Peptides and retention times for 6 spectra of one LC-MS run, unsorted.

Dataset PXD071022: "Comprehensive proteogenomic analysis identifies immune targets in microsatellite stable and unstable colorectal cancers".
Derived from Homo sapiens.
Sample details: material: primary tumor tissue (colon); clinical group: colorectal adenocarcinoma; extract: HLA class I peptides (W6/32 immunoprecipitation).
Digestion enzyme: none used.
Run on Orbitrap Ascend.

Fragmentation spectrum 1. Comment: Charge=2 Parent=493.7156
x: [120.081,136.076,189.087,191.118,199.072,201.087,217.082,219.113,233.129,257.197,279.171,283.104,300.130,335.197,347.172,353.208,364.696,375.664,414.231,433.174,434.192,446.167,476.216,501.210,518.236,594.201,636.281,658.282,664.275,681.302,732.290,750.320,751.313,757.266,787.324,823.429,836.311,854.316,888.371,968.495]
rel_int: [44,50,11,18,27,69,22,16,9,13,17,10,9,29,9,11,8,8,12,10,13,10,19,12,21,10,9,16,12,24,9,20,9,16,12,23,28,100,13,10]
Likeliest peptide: FAQGNYSEA [high, 99%]
Assignments: F immonium = 120.08, Y immonium = 136.08, a2 = 191.12, y2-H2O = 201.09, b2 = 219.11, QGN internal = 300.13, b3 = 347.17, b5-NH3 = 501.21, b5 = 518.24, b6-NH3 = 664.28, b6 = 681.30, b7-H2O = 750.32, b7-NH3 = 751.31
Elution time: 38.4 minutes

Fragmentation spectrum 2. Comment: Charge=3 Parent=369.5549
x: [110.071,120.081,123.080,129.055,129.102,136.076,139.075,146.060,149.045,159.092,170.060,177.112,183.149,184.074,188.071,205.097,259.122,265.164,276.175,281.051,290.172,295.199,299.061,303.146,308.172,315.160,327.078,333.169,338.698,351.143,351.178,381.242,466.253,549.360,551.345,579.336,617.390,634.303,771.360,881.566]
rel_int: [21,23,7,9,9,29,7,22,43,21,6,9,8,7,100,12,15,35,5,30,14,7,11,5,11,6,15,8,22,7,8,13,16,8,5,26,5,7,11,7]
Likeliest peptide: ATHRIPIIW [high, 99%]
Assignments: H immonium = 110.07, W immonium = 159.09, y1 = 205.10, b5²⁺ = 290.17, b6²⁺ = 338.70, b4 = 466.25, a5 = 551.35, b5 = 579.34
Elution time: 82.7 minutes

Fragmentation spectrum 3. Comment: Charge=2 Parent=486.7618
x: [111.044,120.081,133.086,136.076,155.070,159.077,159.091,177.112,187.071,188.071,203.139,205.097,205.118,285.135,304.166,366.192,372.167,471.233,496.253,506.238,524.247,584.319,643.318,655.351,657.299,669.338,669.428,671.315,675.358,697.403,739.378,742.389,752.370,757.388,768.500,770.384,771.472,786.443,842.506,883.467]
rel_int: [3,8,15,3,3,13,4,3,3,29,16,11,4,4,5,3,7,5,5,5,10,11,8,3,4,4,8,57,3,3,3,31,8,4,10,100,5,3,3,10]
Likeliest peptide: DALSHFVIA [high, 99%]
Assignments: F immonium = 120.08, a2 = 159.08, b2 = 187.07, y2 = 203.14, HF internal = 285.14, SHF internal = 372.17, SHFV internal = 471.23, a5 = 496.25, b5-H2O = 506.24, b5 = 524.25, a6 = 643.32, y6-H2O = 655.35, b6 = 671.32, a7 = 742.39, b7-H2O = 752.37, b7 = 770.38, b8 = 883.47
Elution time: 87.6 minutes

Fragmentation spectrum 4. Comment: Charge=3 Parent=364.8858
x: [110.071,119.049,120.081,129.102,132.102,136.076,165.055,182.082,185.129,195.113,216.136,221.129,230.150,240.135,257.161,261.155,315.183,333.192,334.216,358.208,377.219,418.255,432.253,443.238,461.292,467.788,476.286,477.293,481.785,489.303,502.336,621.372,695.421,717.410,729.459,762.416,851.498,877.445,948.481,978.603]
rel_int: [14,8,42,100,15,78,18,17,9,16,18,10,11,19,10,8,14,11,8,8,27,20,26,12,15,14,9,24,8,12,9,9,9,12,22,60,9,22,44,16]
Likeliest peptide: KTFVQKQTL [high, 99%]
Assignments: F immonium = 120.08, y1 = 132.10, b2 = 230.15, b6-NH3²⁺ = 358.21, b3 = 377.22, y7²⁺ = 432.25, b4 = 476.29, y4 = 489.30
Elution time: 35.0 minutes

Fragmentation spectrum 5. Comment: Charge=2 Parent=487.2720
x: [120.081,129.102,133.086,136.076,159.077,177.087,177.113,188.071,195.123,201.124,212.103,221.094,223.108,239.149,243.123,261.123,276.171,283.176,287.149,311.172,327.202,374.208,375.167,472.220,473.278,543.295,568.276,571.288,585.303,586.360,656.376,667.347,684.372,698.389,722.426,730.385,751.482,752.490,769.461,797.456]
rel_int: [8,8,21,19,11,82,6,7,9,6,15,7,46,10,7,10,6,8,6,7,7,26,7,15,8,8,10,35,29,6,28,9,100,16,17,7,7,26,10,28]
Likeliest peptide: VPNPYIISA [fairly high, 95%]
Assignments: Y immonium = 136.08, y2-H2O = 159.08, y2 = 177.09, IS internal = 201.12, PN internal = 212.10, PY internal = 261.12, a3 = 283.18, b3 = 311.17, PYI internal = 374.21, NPY internal = 375.17, PNPY internal = 472.22, a5 = 543.30, b5 = 571.29, PNPYI internal = 585.30, a6 = 656.38, b6-NH3 = 667.35, b6 = 684.37, PNPYII internal = 698.39, a7 = 769.46, b7 = 797.46
Elution time: 78.8 minutes

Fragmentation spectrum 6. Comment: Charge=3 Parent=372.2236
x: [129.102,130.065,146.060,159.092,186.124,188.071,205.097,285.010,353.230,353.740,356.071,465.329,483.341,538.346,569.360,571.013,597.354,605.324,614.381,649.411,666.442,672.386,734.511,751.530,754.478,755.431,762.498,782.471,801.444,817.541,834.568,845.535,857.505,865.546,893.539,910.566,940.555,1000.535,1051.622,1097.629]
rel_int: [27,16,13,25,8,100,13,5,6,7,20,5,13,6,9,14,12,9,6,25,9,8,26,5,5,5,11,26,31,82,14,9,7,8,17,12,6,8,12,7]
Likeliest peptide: KGKPVRIMW [high, 99%]
Assignments: W immonium = 159.09, b2 = 186.12, y1 = 205.10, PVR internal = 353.23, PVRIM internal = 597.35, y4 = 605.32, b6-NH3 = 649.41, b6 = 666.44, b7-NH3 = 762.50, y6 = 801.44, b8-NH3 = 893.54, b8 = 910.57
Elution time: 51.9 minutes